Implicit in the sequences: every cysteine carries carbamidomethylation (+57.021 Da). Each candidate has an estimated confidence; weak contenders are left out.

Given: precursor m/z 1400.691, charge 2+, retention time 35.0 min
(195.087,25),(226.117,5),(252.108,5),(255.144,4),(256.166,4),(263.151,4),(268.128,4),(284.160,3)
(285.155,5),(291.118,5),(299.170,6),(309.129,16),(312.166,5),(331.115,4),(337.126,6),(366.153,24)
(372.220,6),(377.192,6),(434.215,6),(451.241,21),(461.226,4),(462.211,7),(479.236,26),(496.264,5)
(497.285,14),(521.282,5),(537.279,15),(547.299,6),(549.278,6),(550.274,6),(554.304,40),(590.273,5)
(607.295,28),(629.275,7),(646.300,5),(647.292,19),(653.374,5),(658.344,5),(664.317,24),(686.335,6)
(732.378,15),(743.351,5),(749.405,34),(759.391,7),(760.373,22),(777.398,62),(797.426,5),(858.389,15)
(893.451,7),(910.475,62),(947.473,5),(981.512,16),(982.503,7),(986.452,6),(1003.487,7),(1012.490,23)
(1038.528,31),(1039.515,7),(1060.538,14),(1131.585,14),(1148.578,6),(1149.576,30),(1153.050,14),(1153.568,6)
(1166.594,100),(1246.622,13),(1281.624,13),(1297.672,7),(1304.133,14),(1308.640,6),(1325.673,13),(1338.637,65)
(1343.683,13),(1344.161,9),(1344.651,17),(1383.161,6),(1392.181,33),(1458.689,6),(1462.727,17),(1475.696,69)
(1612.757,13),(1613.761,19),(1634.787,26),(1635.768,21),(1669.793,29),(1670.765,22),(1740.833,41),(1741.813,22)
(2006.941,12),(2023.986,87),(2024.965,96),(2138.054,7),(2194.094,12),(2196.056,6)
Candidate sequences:
#1 GHNGLQGLP[Oxidation]GIAGHHGDQGAP[Oxidation]GSVGPAGPR, 0.75
Peak identities:
497.29 → y(5)
554.30 → y(6)
653.37 → y(7)
797.43 → y(9)
910.48 → y(10)
981.51 → y(11)
1038.53 → y(12)
1166.59 → y(13)
1281.62 → y(14)
1338.64 → y(15)
1475.70 → y(16)
1612.76 → y(17)
1669.79 → y(18)
1740.83 → y(19)
2023.99 → y(22)
1012.49 → y(22)++
2194.09 → y(24)
1246.62 → y(27)++
195.09 → b(2)
309.13 → b(3)
366.15 → b(4)
479.24 → b(5)
607.30 → b(6)
664.32 → b(7)
777.40 → b(8)
947.47 → b(10)
1060.54 → b(11)
1131.59 → b(12)
1325.67 → b(14)
1462.73 → b(15)
760.37 → b(16)++
1634.79 → b(17)
255.14 → y(2)-NH3
312.17 → y(3)-NH3
537.28 → y(6)-NH3
893.45 → y(10)-NH3
1148.58 → y(13)-H2O
1149.58 → y(13)-NH3
1458.69 → y(16)-NH3
2006.94 → y(22)-NH3
1003.49 → y(22)-H2O++
1153.05 → y(25)-NH3++
291.12 → b(3)-H2O
461.23 → b(5)-H2O
462.21 → b(5)-NH3
590.27 → b(6)-NH3
646.30 → b(7)-H2O
647.29 → b(7)-NH3
759.39 → b(8)-H2O
1308.64 → b(14)-NH3
451.24 → a(5)
749.41 → a(8)
1297.67 → a(14)
1392.18 → parent-NH3++
226.12 → int GPA
252.11 → int HN
284.16 → int GLP[Oxidation]
285.16 → int NGL
299.17 → int GLQ
549.28 → int P[Oxidation]GIAGH
1613.76 → y(17) isotope

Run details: The sample analysed here came from Homo sapiens. Recorded for this sample: material: skin, forearm (sun-exposed); extract: insoluble ECM fraction (CNBr digest). The proteins had been digested by trypsin. Data were collected on LTQ Orbitrap Velos.